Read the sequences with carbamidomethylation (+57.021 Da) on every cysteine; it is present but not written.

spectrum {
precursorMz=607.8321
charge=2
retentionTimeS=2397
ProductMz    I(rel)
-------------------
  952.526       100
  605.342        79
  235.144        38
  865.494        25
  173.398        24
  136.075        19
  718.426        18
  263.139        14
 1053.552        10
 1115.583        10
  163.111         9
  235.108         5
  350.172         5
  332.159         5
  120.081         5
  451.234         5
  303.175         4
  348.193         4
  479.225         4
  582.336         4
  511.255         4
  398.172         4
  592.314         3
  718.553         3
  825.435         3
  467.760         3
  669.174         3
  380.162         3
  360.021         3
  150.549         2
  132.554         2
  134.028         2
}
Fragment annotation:
- y8, 952.526
- y5, 605.342
- a2, 235.144
- y7, 865.494
- immonium Y, 136.075
- y6, 718.426
- b2, 263.139
- y9, 1115.583
- internal SF, 235.108
- b3, 350.172
- b3-H2O, 332.159
- immonium F, 120.081
- y5^2, 303.175
- internal SFL, 348.193
- b4-H2O, 479.225
- internal YSFL, 511.255
- internal YSF, 398.172
- b5-H2O, 592.314
- y8-H2O^2, 467.760
- internal YSF-H2O, 380.162
Best hit: VYSFLPLGYR
Estimated probability: 99%
Mods: none
Molecular formula: C60H87N13O14
Explained intensity: 84%
Backbone bonds with an ion: 5 of 9
Measured neutral mass: 1213.650 Da
Cleavage: one end was not made by the enzyme

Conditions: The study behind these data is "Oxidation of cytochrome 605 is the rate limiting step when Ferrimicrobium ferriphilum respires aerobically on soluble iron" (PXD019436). Sample species: Ferrimicrobium acidiphilum DSM 19497. Sample details: run type: fraction series; strain: DSM 19497; material: cells; fraction: basic reverse phase fraction 04. Digested with trypsin. Which instrument and fragmentation? Orbitrap Fusion and HCD.